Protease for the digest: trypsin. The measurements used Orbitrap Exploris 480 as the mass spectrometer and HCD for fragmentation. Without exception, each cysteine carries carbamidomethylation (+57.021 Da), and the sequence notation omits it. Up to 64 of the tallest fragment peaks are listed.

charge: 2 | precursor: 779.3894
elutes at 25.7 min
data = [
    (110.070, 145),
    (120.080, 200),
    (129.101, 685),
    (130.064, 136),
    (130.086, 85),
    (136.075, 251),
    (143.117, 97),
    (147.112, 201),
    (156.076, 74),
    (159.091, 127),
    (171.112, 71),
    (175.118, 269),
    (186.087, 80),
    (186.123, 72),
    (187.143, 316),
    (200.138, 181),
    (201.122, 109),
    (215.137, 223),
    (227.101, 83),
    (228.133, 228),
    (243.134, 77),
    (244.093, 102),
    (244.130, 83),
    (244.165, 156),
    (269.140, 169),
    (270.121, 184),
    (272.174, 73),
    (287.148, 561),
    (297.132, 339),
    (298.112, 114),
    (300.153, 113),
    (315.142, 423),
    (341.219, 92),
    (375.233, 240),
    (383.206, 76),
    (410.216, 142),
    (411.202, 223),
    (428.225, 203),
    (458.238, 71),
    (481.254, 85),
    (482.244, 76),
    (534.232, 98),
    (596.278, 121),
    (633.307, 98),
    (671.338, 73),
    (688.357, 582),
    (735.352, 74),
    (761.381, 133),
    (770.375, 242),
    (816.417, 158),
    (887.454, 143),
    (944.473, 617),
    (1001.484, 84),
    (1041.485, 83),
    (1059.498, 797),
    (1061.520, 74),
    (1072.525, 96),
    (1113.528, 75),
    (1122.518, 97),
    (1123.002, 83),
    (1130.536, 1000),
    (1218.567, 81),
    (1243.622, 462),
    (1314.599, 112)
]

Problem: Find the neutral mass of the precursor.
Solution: Take the m/z, subtract 1.00728, multiply what remains by 2, and you get 1556.764 Da.

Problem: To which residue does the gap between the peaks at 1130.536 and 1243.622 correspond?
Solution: The peaks are 113.086 apart, matching leucine or isoleucine (L/I) with residue mass 113.084.

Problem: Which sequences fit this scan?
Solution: QWIAN[+0.9840]GAQPTDTVR
Match probability: 99%

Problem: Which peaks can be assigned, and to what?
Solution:
immonium W 159.091
y1 175.118
TV internal 201.122
AN[+0.9840]G internal 244.093
a2 287.148
b2-H2O 297.132
IAN[+0.9840] internal 300.153
b2 315.142
y3 375.233
b3-H2O 410.216
b3-NH3 411.202
b3 428.225
b4-H2O 481.254
b5-H2O 596.278
y6 688.357
parent-H2O++ 770.375
y7 816.417
y8 887.454
y9 944.473
y10-H2O 1041.485
y10 1059.498
y11 1130.536
y12 1243.622

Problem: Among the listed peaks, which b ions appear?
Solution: b2 and b3.

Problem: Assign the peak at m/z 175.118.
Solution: The peak at m/z 175.118 is the ion y1, which here means the last residue (R), charge 1+.